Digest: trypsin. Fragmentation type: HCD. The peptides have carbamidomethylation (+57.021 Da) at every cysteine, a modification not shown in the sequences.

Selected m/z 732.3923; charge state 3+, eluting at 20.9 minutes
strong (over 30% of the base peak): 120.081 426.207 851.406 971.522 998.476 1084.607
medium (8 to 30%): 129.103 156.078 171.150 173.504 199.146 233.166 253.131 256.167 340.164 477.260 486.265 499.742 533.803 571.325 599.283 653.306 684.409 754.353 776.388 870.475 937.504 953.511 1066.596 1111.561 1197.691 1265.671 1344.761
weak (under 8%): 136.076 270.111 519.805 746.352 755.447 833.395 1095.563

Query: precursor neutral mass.
2194.155 Da, calculated as (m/z − 1.00728) × 3.

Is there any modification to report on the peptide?
No reportable modification.

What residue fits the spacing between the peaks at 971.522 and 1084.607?
Observed difference: 113.085. Matching residue: leucine or isoleucine (L/I). Residue mass: 113.084.

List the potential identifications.
KQNTVIADTLIFPTNQASPH (99%)

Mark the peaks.
120.081 → immonium F
156.078 → y1
253.131 → y2
340.164 → y3
426.207 → y8^2
477.260 → b9-18^2
486.265 → b9^2
499.742 → y9^2
533.803 → b10-18^2
571.325 → b5
599.283 → internal PTNQAS
653.306 → y6
684.409 → b6
754.353 → y7
755.447 → b7
833.395 → y8-18
851.406 → y8
870.475 → b8
953.511 → b9-18
971.522 → b9
998.476 → y9
1066.596 → b10-18
1084.607 → b10
1111.561 → y10
1197.691 → b11
1344.761 → b12

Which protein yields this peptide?
NADP-dependent 3-hydroxy acid dehydrogenase (YMR226C, Q05016), residues 243 to 262.